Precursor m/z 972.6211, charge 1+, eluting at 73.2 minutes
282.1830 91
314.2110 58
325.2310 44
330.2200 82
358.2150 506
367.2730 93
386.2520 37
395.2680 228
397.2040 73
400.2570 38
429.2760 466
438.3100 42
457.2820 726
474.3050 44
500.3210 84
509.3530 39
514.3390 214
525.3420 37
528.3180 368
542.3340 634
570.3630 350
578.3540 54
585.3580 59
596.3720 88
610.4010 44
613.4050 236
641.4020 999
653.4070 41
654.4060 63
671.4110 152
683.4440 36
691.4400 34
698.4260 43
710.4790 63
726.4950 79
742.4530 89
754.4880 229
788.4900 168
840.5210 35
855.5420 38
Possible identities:
#1 ALPLFVITV (very strong)
Mods: none
Theoretical neutral mass: 971.6056 Da
Mass error: +8.5 ppm
Measured neutral mass: 971.614 Da
Order taken from the database: A1-L2
Fragment matches:
b3+	282.1830
y3-H2O+	314.2110
int. PLF	358.2150
a4+	367.2730
b4+	395.2680
int. PLFV	457.2820
a5+	514.3390
b5+	542.3340
int. PLFVI	570.3630
y5+	578.3540
a6+	613.4050
b6+	641.4020
int. PLFVIT	671.4110
y6+	691.4400
a7+	726.4950
b7+	754.4880
y7+	788.4900
b8+	855.5420

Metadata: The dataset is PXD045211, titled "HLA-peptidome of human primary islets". Species of origin: Homo sapiens. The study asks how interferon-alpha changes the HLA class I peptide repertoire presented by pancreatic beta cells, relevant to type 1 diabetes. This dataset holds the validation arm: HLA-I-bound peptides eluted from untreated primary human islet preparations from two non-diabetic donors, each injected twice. Conditions of this sample: material: pancreatic islets; clinical group: non-diabetic donor; treatment: none (untreated); extract: HLA class I-bound peptides (W6/32 immunoprecipitation). There was no protease digestion in this experiment. Source instrument: timsTOF SCP.